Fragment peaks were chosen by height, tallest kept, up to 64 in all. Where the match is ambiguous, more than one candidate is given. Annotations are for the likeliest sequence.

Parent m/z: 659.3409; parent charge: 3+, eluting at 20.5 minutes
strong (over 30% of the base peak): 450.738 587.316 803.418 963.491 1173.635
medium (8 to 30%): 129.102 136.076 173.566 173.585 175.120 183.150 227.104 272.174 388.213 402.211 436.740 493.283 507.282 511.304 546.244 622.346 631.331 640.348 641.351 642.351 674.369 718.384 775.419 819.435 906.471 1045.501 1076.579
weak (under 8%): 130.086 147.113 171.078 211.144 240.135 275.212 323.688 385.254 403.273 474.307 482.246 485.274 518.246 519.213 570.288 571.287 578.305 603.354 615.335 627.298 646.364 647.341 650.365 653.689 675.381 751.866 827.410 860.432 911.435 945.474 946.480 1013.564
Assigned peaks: y1 147.113; y2 275.212; y3 403.273; y4 474.307; y5 603.354; y6 718.384; y7 819.435; y8 906.471; y9 963.491; y9^2+ 482.246; y10 1076.579; y11 1173.635; y11^2+ 587.316; b4 511.304; b5 674.369; b6 803.418; b6^2+ 402.211; b7^2+ 450.738; b8 1013.564; b8^2+ 507.282; b13^2+ 751.866; y1-18 129.102; y1-17 130.086; y9-18 945.474; y11-18^2+ 578.305; a6 775.419; internal-PE 227.104; internal-PEYE 519.213; imm(Y) 136.076; y9-18 iso1 946.480
Best match: RKPEYEPIGSTDEAQKK (almost certain, 99%)
Molecular formula: C85H138N24O30 | Theoretical neutral mass: 1975.0011 Da | Bonds covered: 13 of 16 | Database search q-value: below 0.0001 | Organism: Mus musculus | Neutral mass: 1975.001 Da | Residues whose order the peaks leave open: R1-E4

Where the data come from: Sample organism: Mus musculus. Proteins were subjected to digestion with trypsin. How were the spectra acquired? On Orbitrap Fusion ETD, using HCD.